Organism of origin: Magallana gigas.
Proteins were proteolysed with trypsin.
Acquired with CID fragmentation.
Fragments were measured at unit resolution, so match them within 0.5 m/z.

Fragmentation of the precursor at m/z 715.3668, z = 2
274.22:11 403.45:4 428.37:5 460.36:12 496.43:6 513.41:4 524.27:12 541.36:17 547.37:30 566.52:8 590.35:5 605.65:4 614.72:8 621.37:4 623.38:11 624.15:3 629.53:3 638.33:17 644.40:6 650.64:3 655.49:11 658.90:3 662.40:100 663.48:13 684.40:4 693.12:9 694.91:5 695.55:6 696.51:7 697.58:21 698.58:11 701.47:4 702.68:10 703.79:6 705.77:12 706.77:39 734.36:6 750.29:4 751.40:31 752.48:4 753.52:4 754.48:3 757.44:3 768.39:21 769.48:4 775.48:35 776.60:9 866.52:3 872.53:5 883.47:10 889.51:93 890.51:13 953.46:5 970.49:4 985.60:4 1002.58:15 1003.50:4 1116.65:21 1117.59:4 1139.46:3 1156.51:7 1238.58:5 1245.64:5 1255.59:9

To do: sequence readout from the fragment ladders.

Precursor (2+) at m/z 715.3668: neutral mass 1428.719 Da.

y ladder from the C-terminus, baseline water + proton = 19.018:
y2 274.22: +255.20 = maybe R + V; order not shown
y3 403.45: +129.23 = E
y4 460.36: +56.91 = G
y5 547.37: +87.01 = S
y6 662.40: +115.03 = D
y7 775.48: +113.08 = L/I
y8 889.51: +114.03 = N
y9 1002.58: +113.07 = L/I
y10 1116.65: +114.07 = N
y11 1245.64: +128.99 = E
Remainder from the last y ion to MH+: 184.09 = maybe A + L/I, or P + S; order not shown

Series: b; read from: N-terminus; start: a proton (1.007):
b? 428.37: +427.36 = a gap, left open
b? 541.36: +112.99 = L/I
b? 655.49: +114.13 = N
b? 768.39: +112.90 = L/I
b? 883.47: +115.08 = D
b? 970.49: +87.02 = S
b? 1156.51: +186.02 = maybe W, or A + D, or E + G, or S + V; order not shown
b? 1255.59: +99.08 = V
Difference between MH+ less water and the last b ion: 156.13 = R

That gives [184.09]ENLNLDSGEVR; these steps do not settle the rest. Each L may be isoleucine.

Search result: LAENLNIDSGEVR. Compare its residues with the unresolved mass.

- LA: calculated 184.121, observed 184.09
Peptide mass: 1428.721 Da (calculated).

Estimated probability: 99%
Interpreted peaks:
274.22	y2
403.45	y3
460.36	y4
547.37	y5
662.40	y6
775.48	y7
889.51	y8
1002.58	y9
1116.65	y10
1245.64	y11
623.38	y11^2
658.90	y12^2
428.37	b4
541.36	b5
655.49	b6
768.39	b7
883.47	b8
970.49	b9
1156.51	b11
1255.59	b12
644.40	y6-18
757.44	y7-18
872.53	y8-17
985.60	y9-17
524.27	b5-17
638.33	b6-17
751.40	b7-17
866.52	b8-17
953.46	b9-17
1238.58	b12-17
513.41	a5
706.77	precursor-18^2
663.48	y6 iso1
752.48	b7-17 iso1
769.48	b7 iso1
776.60	y7 iso1
890.51	y8 iso1
1003.50	y9 iso1
1117.59	y10 iso1